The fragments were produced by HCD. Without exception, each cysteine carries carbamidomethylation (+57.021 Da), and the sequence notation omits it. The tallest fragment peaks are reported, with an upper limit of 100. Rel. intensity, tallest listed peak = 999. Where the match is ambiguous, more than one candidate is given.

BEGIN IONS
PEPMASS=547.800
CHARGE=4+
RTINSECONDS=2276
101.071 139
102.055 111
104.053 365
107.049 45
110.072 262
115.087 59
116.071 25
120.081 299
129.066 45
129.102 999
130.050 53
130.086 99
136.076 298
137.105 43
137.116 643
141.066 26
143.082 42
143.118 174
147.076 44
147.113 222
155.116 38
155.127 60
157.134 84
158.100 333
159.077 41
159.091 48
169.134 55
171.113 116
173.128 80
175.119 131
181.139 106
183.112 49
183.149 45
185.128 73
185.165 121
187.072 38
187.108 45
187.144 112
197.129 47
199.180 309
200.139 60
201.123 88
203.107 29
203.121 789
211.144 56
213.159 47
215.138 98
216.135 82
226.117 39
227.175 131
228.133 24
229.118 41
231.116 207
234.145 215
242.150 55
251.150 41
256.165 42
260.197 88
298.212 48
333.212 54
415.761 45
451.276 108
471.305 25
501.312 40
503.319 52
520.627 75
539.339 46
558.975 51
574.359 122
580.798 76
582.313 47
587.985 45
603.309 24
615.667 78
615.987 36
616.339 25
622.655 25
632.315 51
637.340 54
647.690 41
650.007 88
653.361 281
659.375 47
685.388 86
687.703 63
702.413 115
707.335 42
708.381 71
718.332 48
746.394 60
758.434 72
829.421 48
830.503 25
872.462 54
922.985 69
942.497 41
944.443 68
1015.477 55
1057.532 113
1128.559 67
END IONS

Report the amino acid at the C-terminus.
That is lysine (K).

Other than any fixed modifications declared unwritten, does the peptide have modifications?
No.

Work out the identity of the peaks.
147.113 y1; 234.145 y2; 333.212 y3; 503.319 y5; 574.359 y6; 702.413 y7; 830.503 y8; 415.761 y8^2+; 451.276 y9^2+; 872.462 y17^2+; 922.985 y18^2+; 615.667 y18^3+; 653.361 y19^3+; 231.116 b2; 129.102 y1-H2O; 130.086 y1-NH3; 216.135 y2-H2O; 215.138 y4-NH3^2+; 685.388 y7-NH3; 203.121 a2; 242.150 int(AGL); 101.071 Q immonium; 104.053 M immonium

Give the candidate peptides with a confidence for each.
MVLTGDRISAQDAKQAGLVSK
Probability correct: 0.99

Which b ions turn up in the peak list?
b2.